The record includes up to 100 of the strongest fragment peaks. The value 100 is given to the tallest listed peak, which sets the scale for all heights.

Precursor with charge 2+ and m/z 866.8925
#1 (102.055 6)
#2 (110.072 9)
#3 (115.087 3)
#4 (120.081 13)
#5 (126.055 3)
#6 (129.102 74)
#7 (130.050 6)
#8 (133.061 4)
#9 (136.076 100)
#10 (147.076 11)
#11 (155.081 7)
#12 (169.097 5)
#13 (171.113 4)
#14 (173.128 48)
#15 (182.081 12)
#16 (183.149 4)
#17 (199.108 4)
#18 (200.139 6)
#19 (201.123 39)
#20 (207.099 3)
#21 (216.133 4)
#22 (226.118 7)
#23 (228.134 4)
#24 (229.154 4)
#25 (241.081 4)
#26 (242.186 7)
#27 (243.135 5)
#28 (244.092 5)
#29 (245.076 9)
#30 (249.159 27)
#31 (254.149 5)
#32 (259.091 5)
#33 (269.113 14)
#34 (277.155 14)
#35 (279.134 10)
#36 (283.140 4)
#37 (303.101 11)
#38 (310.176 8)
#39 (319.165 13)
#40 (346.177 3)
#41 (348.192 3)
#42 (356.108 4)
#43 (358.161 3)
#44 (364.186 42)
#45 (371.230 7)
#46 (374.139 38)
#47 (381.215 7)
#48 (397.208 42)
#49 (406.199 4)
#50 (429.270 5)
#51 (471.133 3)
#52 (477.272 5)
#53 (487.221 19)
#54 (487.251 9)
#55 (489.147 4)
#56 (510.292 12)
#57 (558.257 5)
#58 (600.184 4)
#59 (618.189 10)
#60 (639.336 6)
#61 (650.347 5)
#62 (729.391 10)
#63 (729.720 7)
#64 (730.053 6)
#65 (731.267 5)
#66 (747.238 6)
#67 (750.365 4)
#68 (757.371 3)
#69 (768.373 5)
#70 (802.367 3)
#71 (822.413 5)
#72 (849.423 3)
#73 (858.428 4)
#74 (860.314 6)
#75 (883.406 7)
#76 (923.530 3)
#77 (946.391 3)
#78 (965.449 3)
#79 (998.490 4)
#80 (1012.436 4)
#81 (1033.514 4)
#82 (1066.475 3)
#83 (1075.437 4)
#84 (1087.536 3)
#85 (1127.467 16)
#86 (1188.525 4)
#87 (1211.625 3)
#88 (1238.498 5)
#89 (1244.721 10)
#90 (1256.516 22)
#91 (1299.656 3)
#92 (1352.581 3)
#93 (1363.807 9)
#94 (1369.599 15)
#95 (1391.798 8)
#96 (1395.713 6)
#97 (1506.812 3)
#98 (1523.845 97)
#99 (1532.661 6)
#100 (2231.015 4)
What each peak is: 182.081 -> y1 +Y; 269.113 -> y2 +S; 397.208 -> y3 +K; 510.292 -> y4 +I; 639.336 -> y5 +E; 768.373 -> y6 +E; 883.406 -> y7 +D; 1012.436 -> y8 +E; 1127.467 -> y9 +D; 1256.516 -> y10 +E; 1369.599 -> y11 +L; 1532.661 -> y12 +Y; 201.123 -> b2 +SL; 364.186 -> b3 +Y; 477.272 -> b4 +L; 750.365 -> y6-18; 1238.498 -> y10-18; 1352.581 -> y11-17; 346.177 -> b3-18; 173.128 -> a2; 358.161 -> LED internal; 371.230 -> EIK internal; 406.199 -> YLE internal; 489.147 -> EDED internal; 102.055 -> imm E; 136.076 -> imm Y
Candidates, best first:
* SLYLEDEDEEIKSY - 0.99
Mods: none
Formula: C76H113N15O31
Error: -1.3 ppm
Intensity explained: 40%
Cleavages seen: 12 of 13
Source protein: Mitotic interactor and substrate of PLK1 (Misp, Q9D279)
Protein positions: 80-93
Protein's organism: Mus musculus
Order not shown by the fragments: S1-L2

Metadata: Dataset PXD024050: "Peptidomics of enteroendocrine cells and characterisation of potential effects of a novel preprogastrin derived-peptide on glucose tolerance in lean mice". Organism of origin: Mus musculus. Prep note: protease digestion skipped. Note that the instrument was Q Exactive.